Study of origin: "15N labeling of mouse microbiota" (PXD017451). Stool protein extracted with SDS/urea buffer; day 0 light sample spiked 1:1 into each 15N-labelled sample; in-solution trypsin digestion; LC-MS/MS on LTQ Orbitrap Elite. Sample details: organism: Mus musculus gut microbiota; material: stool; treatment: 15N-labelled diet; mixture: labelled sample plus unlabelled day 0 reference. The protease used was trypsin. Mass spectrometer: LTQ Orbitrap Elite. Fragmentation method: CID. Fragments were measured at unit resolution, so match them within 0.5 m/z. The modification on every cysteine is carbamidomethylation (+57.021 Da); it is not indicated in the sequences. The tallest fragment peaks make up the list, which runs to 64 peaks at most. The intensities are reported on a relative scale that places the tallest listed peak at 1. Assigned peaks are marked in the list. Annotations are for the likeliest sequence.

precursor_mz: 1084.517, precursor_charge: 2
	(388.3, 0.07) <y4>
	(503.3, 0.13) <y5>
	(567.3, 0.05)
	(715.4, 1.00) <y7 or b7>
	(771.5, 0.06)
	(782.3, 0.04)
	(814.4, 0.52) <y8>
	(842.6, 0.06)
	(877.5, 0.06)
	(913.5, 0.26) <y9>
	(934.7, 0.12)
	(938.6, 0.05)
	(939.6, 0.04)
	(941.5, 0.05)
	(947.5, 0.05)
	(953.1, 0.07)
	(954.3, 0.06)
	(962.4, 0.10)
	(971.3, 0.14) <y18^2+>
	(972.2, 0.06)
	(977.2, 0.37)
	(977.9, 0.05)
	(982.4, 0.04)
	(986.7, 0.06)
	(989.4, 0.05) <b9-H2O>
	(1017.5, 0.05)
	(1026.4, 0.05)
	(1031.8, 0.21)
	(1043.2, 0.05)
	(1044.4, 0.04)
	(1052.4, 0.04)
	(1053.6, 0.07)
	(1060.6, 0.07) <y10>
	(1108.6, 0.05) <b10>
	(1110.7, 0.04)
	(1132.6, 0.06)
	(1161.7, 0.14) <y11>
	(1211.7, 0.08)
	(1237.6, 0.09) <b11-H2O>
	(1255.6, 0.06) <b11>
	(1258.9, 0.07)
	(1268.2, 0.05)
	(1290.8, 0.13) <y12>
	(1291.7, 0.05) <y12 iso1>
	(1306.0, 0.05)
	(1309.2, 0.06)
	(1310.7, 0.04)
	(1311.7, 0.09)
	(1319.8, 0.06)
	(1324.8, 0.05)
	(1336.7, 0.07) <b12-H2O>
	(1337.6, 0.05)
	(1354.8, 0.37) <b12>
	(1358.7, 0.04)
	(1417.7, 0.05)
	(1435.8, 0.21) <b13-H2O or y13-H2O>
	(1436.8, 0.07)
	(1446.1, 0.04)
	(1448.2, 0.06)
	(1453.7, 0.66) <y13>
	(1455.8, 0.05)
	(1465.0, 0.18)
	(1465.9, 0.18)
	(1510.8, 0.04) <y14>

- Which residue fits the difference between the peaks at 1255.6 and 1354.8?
  A residue mass of 99.1, that of valine (V), matches the observed gap of 99.2.

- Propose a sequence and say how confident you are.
  - NLATEEGYETFVVPDDVGGR, very likely, 90%

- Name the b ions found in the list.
  b10, b11 and b12.

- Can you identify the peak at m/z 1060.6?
  It is y10 at m/z 1060.6: the last 10 residues (FVVPDDVGGR), charge 1+.

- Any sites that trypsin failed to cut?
  None were missed.

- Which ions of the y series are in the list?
  y4, y5, y8, y9, y10, y11, y12, y13, y14 and y18.